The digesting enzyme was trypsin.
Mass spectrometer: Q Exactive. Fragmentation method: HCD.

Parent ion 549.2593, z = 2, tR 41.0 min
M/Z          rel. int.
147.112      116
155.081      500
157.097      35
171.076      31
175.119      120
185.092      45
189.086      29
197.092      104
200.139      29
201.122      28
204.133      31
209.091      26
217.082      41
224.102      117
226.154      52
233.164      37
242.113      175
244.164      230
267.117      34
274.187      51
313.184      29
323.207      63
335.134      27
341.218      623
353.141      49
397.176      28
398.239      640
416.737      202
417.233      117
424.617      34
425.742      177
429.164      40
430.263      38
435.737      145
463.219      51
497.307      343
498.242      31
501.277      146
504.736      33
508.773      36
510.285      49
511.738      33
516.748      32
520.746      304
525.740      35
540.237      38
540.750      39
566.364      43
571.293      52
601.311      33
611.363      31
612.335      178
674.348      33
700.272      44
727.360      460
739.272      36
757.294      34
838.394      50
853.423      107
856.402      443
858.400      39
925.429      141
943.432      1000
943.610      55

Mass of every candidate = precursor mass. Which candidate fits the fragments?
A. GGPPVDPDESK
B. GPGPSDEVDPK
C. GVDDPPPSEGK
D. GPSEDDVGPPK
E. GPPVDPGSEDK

The answer is GPSEDDVGPPK, option D. Compare the matched b and y ions: 2 for A, 5 for B, 4 for C, 14 for D and 4 for E.

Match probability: 0.99
Peak labels: 943.432 = y9, 398.239 = y4, 341.218 = y3, 155.081 = b2, 727.360 = y7, 856.402 = y8, 497.307 = y5, 520.746 = y10++, 244.164 = y2, 612.335 = y6, 242.113 = b3, 925.429 = y9-H2O, 224.102 = b3-H2O, 147.112 = y1, 323.207 = y3-H2O, 226.154 = y2-H2O, 463.219 = y9-H2O++, 838.394 = y8-H2O, 353.141 = b4-H2O, 185.092 = int PS, 700.272 = b7, 217.082 = int SE, 540.750 = precursor-NH3++, 157.097 = int VG, 757.294 = b8, 511.738 = y10-H2O++, 189.086 = int SE-CO